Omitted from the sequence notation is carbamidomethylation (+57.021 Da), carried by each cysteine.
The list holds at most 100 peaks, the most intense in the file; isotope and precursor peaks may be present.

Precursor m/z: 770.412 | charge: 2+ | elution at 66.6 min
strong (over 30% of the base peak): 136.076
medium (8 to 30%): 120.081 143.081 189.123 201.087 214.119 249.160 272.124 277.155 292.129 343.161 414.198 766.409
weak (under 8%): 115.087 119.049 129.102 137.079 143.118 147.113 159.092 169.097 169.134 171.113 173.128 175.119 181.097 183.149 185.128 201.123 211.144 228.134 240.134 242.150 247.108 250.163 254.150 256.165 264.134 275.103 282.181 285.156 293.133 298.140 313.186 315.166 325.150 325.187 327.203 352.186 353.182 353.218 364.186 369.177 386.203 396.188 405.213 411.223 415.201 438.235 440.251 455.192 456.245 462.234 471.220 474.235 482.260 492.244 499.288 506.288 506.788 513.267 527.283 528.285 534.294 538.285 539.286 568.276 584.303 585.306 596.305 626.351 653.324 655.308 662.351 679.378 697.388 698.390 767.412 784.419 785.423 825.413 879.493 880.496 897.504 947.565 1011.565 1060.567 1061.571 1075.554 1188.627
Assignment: AAAEALGLSLYQYIG (confidence 99%)
Modifications: none; Chemical formula: C71H110N16O22; Monoisotopic mass: 1538.7981 Da; Share of listed intensity explained: 73%; Protein: Enolase (eno, A3DBQ5); Location: 124-138; Peptide ends: one end was not made by the enzyme; Order taken from the database: I14-G15
Assignments:
a2: 115.087
imm Y: 136.076
imm Y iso1: 137.079
b2: 143.081
y2-H2O: 171.113
int(LS-CO): 173.128
int(AL): 185.128
y2: 189.123
int(AE): 201.087
int(LS): 201.123
b3: 214.119
int(ALG): 242.150
int(LY-CO): 249.160
int(LY-CO) iso1: 250.163
int(YQ-CO): 264.134
int(AAE): 272.124
int(LY): 277.155
int(YQ): 292.129
int(YQ) iso1: 293.133
a4: 315.166
b4-H2O: 325.150
b4: 343.161
y3: 352.186
int(SLY): 364.186
a5: 386.203
b5-H2O: 396.188
int(LYQ): 405.213
b5: 414.198
b5 iso1: 415.201
int(YQY): 455.192
y4-H2O: 462.234
int(SLYQ): 492.244
a6: 499.288
b6: 527.283
b6 iso1: 528.285
int(LYQY): 568.276
b7: 584.303
b7 iso1: 585.306
b8-H2O: 679.378
b8: 697.388
b8 iso1: 698.390
b9-H2O: 766.409
b9-H2O iso1: 767.412
b9: 784.419
b9 iso1: 785.423
y7-H2O: 825.413
b10-H2O: 879.493
b10-H2O iso1: 880.496
b10: 897.504
b11: 1060.567
b11 iso1: 1061.571
b12: 1188.627

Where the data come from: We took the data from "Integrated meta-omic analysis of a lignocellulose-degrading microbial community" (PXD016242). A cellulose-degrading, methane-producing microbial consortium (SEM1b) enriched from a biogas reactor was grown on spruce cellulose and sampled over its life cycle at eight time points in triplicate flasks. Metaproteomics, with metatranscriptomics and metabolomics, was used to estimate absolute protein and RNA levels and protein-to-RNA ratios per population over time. Sample conditions: organism: SEM1b microbial consortium (Ruminiclostridium thermocellum, Coprothermobacter proteolyticus, Methanothermobacter thermautotrophicus and others); material: cells from culture; medium: spruce cellulose medium; time: 23 h. Protein cleavage by trypsin. Acquisition: HCD on Q Exactive.